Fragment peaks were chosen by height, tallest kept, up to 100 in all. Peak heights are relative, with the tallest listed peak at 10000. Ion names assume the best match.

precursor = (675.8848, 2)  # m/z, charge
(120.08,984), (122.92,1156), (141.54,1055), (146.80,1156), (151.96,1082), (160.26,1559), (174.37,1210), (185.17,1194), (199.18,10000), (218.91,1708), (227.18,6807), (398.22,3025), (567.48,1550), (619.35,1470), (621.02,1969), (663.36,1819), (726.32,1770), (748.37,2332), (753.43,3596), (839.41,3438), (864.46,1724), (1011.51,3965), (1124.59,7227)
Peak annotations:
- y_3 +HNK, 398.22
- y_6 +LEI, 753.43
- y_8 +EE, 1011.51
- y_9 +L, 1124.59
- y_10++ +L, 619.35
- b_2 +IL, 227.18
- y_7-H2O, 864.46
- a_2, 199.18
Matches:
  ILLEELEIHNK (confident)
Molecular formula: C61H103N15O19; Calculated monoisotopic mass: 1349.7555 Da; Explained intensity: 61%; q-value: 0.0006; Source protein: Uncharacterized protein (PBANKA_1331300, A0A509AQ36); Residues whose order the peaks leave open: L6-I8, H9-K11

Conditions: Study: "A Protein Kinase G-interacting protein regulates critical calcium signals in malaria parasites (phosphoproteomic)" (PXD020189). The biological source of the sample is Plasmodium berghei ANKA. Proteins separated by SDS-PAGE, 180-220 kDa band excised, in-gel trypsin digestion, TiO2 then Fe-NTA phosphopeptide enrichment; nanoLC C18 90 min gradient, Orbitrap Fusion Lumos DDA with HCD. Experimental condition: strain: ANKA. Enzyme used for proteolysis: trypsin. The measurements were made on Orbitrap Fusion Lumos.